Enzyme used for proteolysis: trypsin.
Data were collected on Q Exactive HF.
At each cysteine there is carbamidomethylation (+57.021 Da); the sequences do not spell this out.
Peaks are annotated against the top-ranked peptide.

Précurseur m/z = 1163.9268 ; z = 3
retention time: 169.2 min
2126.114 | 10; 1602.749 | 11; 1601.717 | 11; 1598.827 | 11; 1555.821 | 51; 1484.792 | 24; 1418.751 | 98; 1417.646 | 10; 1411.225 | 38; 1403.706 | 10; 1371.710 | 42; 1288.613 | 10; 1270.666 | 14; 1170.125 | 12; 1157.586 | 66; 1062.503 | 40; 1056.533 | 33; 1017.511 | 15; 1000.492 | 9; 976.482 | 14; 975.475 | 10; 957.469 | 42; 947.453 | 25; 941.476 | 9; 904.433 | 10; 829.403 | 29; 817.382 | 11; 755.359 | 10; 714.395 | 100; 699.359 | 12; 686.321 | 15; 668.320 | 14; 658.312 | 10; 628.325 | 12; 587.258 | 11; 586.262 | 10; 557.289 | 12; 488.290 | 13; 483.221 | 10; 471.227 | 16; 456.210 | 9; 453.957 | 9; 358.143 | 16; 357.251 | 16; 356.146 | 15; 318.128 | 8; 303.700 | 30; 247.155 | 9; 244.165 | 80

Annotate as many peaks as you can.
244.17: y2; 357.25: y3; 488.29: y4; 714.40: y6; 829.40: y7; 957.47: y8; 1056.53: y9; 1157.59: y10; 1270.67: y11; 1371.71: y12; 1484.79: y13; 557.29: b5; 628.33: b6; 699.36: b7; 975.48: b9; 1062.50: b10; 1288.61: b12; 1417.65: b13; 356.15: int(PEE); 358.14: int(PEM); 471.23: int(PEML); 668.32: int(PEELAQ)

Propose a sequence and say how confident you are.
DAEKLAAEFSPEELAQYILTLTVQDPEMLPK
Probability: 99%

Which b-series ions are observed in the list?
b5, b6, b7, b9, b10, b12 and b13.